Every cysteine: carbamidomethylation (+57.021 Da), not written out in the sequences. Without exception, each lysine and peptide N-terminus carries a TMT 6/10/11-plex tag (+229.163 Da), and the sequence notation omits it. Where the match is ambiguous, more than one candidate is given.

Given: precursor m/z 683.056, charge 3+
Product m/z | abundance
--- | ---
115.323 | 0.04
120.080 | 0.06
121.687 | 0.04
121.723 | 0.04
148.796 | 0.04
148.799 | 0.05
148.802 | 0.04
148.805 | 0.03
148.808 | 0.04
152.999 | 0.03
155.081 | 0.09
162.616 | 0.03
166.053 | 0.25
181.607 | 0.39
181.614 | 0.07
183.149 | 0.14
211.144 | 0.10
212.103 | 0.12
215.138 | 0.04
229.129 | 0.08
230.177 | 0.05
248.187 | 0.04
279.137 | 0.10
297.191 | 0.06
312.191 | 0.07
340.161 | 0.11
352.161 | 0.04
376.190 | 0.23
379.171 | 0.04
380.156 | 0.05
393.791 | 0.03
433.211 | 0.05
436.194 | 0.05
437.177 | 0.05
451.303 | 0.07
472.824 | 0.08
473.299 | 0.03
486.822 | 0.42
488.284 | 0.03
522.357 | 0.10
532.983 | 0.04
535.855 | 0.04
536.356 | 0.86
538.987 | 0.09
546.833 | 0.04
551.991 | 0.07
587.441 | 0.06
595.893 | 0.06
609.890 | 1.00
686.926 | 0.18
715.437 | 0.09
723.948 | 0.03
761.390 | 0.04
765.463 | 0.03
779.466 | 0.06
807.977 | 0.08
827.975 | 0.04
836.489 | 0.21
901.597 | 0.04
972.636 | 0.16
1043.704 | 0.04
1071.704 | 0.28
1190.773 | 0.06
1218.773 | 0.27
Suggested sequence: KLNSAVFPGGQGGPLM(ox), secure, 99%
Mods: oxidation on M16 | Chemical formula: C86[13C]8H153N21[15N]2O25S | Theoretical neutral mass: 2046.1338 Da | Share of listed intensity explained: 71% | Bond coverage: 12 of 15 | Species: Escherichia coli | Neutral mass: 2046.146 Da | Cleavage: one end was not made by the enzyme
Fragment ions:
ion	m/z
imm. F	120.080
PG internal	155.081
y1	166.053
PL-CO internal	183.149
PL internal	211.144
PGG internal	212.103
y2	279.137
PGGQ internal	340.161
y3	376.190
y4	433.211
b4(2+)	451.303
b5(2+)	486.822
b6(2+)	536.356
b1	587.441
b7(2+)	609.890
b9(2+)	686.926
b10(2+)	715.437
b11(2+)	779.466
b12(2+)	807.977
b13-NH3(2+)	827.975
b13(2+)	836.489
b4	901.597
b5	972.636
a6	1043.704
b6	1071.704
a7	1190.773
b7	1218.773

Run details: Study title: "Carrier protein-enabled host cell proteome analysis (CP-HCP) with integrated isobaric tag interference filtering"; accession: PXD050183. The sample material stems from Escherichia coli. Sample conditions: strain: DH5-alpha; material: cell lysate digest; medium: LB broth. Proteolysis: trypsin. Fragment spectra were generated by HCD and measured on Orbitrap Fusion.